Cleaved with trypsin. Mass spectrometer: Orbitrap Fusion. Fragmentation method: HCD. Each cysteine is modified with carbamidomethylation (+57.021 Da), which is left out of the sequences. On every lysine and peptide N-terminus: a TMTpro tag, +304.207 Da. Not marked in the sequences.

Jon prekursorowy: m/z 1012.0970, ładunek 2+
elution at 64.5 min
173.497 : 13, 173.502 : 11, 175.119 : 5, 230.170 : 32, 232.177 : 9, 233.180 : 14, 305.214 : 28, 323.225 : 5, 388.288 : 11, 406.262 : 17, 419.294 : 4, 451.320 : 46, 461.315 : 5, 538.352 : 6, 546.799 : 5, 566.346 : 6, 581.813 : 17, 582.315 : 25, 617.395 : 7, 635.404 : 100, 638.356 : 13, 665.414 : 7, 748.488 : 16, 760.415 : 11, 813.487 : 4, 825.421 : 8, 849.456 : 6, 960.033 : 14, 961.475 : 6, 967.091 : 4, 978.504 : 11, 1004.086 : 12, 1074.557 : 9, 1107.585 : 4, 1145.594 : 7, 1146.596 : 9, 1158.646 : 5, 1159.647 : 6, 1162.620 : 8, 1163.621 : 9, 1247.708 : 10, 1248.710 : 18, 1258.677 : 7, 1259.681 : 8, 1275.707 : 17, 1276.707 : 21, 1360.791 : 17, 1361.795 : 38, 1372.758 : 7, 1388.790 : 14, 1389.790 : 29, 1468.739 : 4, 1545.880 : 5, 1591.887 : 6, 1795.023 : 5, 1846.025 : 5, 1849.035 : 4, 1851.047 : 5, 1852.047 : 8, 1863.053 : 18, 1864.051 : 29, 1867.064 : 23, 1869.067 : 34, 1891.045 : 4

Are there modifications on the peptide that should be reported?
Modifications to report: none.

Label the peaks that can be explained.
- 305.214: whole tag
- 451.320: y1
- 461.315: b1
- 538.352: y2
- 581.813: b7++
- 617.395: y3-H2O
- 635.404: y3
- 638.356: b8++
- 748.488: y4
- 849.456: b4
- 961.475: b5-NH3
- 978.504: b5
- 1074.557: b6-NH3
- 1145.594: b7-NH3
- 1146.596: b7-NH3 M+1
- 1162.620: b7
- 1163.621: b7 M+1
- 1247.708: a8
- 1258.677: b8-NH3
- 1259.681: b8-NH3 M+1
- 1275.707: b8
- 1276.707: b8 M+1
- 1360.791: a9
- 1388.790: b9

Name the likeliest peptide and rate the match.
RVCEEIAIIPSK
Confidence: 0.99

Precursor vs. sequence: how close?
With a calculated m/z of 1012.0969, the error comes to +0.1 ppm.

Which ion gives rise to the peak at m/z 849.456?
The peak at m/z 849.456 is b4: the first 4 residues (RVCE), charge 1+.

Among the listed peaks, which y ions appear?
y1, y2, y3 and y4.